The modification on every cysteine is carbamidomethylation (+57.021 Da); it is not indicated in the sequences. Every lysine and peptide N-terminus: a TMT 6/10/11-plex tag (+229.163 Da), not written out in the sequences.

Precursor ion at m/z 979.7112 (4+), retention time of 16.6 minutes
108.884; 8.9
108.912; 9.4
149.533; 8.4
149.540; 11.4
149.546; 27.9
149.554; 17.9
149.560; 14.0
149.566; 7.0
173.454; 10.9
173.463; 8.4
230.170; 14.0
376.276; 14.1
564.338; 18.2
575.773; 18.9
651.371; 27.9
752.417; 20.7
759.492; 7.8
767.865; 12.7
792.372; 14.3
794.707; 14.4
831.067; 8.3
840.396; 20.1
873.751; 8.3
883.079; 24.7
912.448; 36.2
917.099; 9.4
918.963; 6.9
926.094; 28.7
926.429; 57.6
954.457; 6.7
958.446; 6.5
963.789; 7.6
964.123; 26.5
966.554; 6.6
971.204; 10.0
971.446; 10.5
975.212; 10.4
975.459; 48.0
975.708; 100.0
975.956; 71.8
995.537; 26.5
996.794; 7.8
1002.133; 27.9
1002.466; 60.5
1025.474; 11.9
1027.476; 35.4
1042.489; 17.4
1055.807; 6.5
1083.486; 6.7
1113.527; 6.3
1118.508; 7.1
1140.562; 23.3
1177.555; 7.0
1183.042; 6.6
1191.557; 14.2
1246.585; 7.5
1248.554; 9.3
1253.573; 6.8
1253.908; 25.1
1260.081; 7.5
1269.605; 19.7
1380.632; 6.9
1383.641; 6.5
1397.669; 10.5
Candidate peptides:
  AASMSN[Deamidated]RSDKAEEQCQEHQELDCTSGMK 0.85
Calculated mass: 3914.8112 Da
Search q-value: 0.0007
Protein: A-kinase anchor protein 4 (AKAP4, Q5JQC9)
Organism: Homo sapiens
Residues whose order the peaks leave open: A1-N6, R7-D9, K10-E13, Q14-E17, G26-M27
Peak labels:
108.884; 8.9 <?>
108.912; 9.4 <?>
149.533; 8.4 <?>
149.540; 11.4 <?>
149.546; 27.9 <?>
149.554; 17.9 <?>
149.560; 14.0 <?>
149.566; 7.0 <?>
173.454; 10.9 <?>
173.463; 8.4 <?>
230.170; 14.0 <whole tag>
376.276; 14.1 <y1>
564.338; 18.2 <y3>
575.773; 18.9 <b9 2+>
651.371; 27.9 <y4>
752.417; 20.7 <y5>
759.492; 7.8 <?>
767.865; 12.7 <y11 2+>
792.372; 14.3 <b6>
794.707; 14.4 <b17 3+>
831.067; 8.3 <?>
840.396; 20.1 <b18 3+>
873.751; 8.3 <?>
883.079; 24.7 <b19 3+>
912.448; 36.2 <y6>
917.099; 9.4 <?>
918.963; 6.9 <b13 2+>
926.094; 28.7 <b20 3+>
926.429; 57.6 <b20 3+ isotope>
954.457; 6.7 <?>
958.446; 6.5 <?>
963.789; 7.6 <b21 3+>
964.123; 26.5 <?>
966.554; 6.6 <?>
971.204; 10.0 <?>
971.446; 10.5 <?>
975.212; 10.4 <precursor-H2O 4+>
975.459; 48.0 <precursor-NH3 4+>
975.708; 100.0 <precursor-NH3 4+ isotope>
975.956; 71.8 <precursor-NH3 4+ 2nd isotope>
995.537; 26.5 <?>
996.794; 7.8 <?>
1002.133; 27.9 <b22 3+>
1002.466; 60.5 <b22 3+ isotope>
1025.474; 11.9 <?>
1027.476; 35.4 <y7>
1042.489; 17.4 <?>
1055.807; 6.5 <?>
1083.486; 6.7 <?>
1113.527; 6.3 <?>
1118.508; 7.1 <?>
1140.562; 23.3 <y8>
1177.555; 7.0 <?>
1183.042; 6.6 <b17-NH3 2+>
1191.557; 14.2 <b17 2+>
1246.585; 7.5 <?>
1248.554; 9.3 <?>
1253.573; 6.8 <?>
1253.908; 25.1 <?>
1260.081; 7.5 <b18 2+>
1269.605; 19.7 <y9>
1380.632; 6.9 <y10-NH3>
1383.641; 6.5 <y19 2+>
1397.669; 10.5 <y10>

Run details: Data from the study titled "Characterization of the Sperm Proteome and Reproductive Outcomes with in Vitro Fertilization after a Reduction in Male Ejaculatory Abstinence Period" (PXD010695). Sample source (organism): Homo sapiens. Recorded for this sample: material: sperm from semen; clinical group: normal. Protein cleavage by trypsin. The spectra come from Orbitrap Fusion, and fragmentation was by HCD.